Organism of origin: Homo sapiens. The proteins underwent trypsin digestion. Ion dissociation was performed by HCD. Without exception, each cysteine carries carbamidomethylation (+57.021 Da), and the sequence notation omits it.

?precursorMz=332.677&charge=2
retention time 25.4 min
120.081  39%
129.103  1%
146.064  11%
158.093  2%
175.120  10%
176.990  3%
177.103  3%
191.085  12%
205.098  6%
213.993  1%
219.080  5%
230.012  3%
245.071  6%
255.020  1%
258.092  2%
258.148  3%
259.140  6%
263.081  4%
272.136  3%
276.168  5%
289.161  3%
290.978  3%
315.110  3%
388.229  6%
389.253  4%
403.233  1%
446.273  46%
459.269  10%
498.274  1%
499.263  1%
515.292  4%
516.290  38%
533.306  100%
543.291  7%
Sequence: MSGLTR
Reliability: very high, 99%
Molecular formula: C26H49N9O9S | Bonds covered: 5 of 5 | Measured neutral mass: 663.339 Da | Order not fixed by the main ion series: none
Labelled peaks:
533.31: y5
446.27: y4
191.09: a2
175.12: y1
259.14: y2-17
219.08: b2
276.17: y2
389.25: y3
515.29: y5-18
258.15: y5-18^2
158.09: y1-17
258.09: b3-18